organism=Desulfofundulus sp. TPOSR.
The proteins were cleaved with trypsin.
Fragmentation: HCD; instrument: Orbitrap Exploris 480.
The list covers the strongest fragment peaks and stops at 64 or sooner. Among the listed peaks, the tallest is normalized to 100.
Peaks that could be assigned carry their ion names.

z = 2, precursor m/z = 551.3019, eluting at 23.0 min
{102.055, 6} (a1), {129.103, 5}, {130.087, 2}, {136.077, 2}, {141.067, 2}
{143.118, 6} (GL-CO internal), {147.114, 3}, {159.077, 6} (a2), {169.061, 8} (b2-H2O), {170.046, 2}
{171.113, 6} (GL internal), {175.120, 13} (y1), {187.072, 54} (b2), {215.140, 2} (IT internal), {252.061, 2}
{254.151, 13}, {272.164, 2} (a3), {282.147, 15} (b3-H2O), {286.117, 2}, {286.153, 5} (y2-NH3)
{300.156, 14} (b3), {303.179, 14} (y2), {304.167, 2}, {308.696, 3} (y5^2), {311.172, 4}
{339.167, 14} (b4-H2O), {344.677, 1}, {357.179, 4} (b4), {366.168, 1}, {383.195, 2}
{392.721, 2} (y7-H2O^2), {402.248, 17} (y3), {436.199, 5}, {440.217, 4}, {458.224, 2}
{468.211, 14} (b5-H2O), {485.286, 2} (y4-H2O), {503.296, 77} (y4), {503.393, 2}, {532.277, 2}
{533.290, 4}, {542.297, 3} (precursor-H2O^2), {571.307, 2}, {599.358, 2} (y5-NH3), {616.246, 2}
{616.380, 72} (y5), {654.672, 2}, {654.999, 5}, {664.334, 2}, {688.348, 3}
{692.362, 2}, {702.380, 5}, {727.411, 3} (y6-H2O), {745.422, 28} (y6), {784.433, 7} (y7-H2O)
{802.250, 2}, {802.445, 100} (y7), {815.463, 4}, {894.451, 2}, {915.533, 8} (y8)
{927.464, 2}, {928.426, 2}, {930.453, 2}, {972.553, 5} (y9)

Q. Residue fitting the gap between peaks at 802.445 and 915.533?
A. The residue matching the gap of 113.088 is leucine or isoleucine (L/I), residue mass 113.084.

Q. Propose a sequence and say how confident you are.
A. EGLGEITVQR
Estimated probability: 99%

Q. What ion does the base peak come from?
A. m/z 802.445: y7, the last 7 residues (GEITVQR), charge 1+.